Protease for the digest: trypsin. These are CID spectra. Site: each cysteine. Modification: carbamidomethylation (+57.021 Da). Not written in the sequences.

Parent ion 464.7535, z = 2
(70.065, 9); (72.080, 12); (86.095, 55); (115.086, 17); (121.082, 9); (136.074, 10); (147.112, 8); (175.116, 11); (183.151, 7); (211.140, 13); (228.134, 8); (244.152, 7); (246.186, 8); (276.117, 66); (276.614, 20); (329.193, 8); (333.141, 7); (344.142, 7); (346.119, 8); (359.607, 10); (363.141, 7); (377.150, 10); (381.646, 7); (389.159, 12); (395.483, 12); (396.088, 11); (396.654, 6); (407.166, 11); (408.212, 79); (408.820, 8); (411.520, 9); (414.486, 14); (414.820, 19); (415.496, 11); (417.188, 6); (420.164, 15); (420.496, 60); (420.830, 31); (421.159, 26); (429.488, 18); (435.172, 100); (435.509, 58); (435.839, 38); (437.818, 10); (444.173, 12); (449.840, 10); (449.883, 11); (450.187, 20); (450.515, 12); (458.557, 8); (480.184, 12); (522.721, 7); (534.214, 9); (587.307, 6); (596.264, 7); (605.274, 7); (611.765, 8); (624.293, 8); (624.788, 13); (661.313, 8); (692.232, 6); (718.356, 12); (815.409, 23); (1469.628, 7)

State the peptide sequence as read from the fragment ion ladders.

The precursor is at m/z 464.7535, its charge is 2+, and its neutral mass is 927.492 Da.

y ions, from the C-terminus, starting at water plus a proton (19.018):
y1 147.112: +128.094 = K
y2 246.186: +99.074 = V
y ion 605.274: +359.088 = an unassigned stretch
y ion 718.356: +113.082 = L/I
y ion 815.409: +97.053 = P
The whole peptide (MH+) lies 113.09 above the last y ion, matching L/I

These singly charged ions give only part of the sequence: LPL<gap 359.088>VK. Leu and Ile weigh the same, so both are written L.

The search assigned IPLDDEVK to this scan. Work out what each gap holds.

- DDE: calculated 359.096, observed 359.088
Total: 927.491 Da calculated, 927.492 Da from the precursor.

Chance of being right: 98%
What each peak is: 70.065 imm P | 72.080 imm V | 86.095 imm L/I | 147.112 y1 | 183.151 a2 | 211.140 b2 | 246.186 y2 | 344.142 LDD internal | 408.212 y7(2+) | 605.274 y5 | 718.356 y6 | 815.409 y7